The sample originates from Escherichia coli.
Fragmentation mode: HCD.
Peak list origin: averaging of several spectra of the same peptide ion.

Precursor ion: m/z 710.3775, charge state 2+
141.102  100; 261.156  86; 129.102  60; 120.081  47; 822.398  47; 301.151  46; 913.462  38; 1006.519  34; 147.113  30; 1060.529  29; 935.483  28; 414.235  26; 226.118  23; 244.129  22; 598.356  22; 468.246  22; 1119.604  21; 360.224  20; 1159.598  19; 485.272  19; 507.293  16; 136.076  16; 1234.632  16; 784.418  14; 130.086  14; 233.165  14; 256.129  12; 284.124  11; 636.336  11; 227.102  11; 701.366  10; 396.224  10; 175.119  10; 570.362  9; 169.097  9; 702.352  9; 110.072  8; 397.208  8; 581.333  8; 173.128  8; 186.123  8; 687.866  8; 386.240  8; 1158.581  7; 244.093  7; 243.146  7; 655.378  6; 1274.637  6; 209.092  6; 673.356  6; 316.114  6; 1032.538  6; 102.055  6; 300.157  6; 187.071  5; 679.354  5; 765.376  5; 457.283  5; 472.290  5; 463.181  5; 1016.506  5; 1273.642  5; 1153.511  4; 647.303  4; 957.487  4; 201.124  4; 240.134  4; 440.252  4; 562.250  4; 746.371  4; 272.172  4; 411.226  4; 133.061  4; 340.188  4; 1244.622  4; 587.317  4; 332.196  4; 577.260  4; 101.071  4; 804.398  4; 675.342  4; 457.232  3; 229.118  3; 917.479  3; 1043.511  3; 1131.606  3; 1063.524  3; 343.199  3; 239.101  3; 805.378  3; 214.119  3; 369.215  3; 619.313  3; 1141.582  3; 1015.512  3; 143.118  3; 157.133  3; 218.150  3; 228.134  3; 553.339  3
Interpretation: [Carbamidomethyl]-KDIALGEEFVNK (confidence 80%); alternatively K[Carbamidomethyl]DIALGEEFVNK (confidence 15%)
Protein match: Malate dehydrogenase (mdh, P61889)
Annotation under the best match: imm(E) at 102.055, imm(F) at 120.081, y1-H2O at 129.102, y1-NH3 at 130.086, y1 at 147.113, b1 at 186.123, internal GE at 187.071, internal DI-CO at 201.124, internal VN at 214.119, internal DI at 229.118, y2-H2O at 243.146, y2-NH3 at 244.129, y2 at 261.156, b2-NH3 at 284.124, internal DIA at 300.157, b2 at 301.151, internal GEE at 316.114, y3-NH3 at 343.199, y3 at 360.224, a3 at 386.240, b3-H2O at 396.224, b3-NH3 at 397.208, b3 at 414.235, b8++ at 457.232, a4 at 457.283, internal GEEF at 463.181, y8++ at 468.246, b4 at 485.272, y4 at 507.293, a5 at 570.362, b5-NH3 at 581.333, b5 at 598.356, y5-NH3 at 619.313, y5 at 636.336, b6 at 655.378, precursor-H2O++ at 701.366, y6 at 765.376, b7 at 784.418, y7-NH3 at 805.378, y7 at 822.398, b8 at 913.462, y8-H2O at 917.479, y8 at 935.483, y9 at 1006.519, a9 at 1032.538, b9-NH3 at 1043.511, b9 at 1060.529, y10 at 1119.604, a10 at 1131.606, b10-H2O at 1141.582, b10 at 1159.598, y11 at 1234.632, b11 at 1273.642, b11 iso1 at 1274.637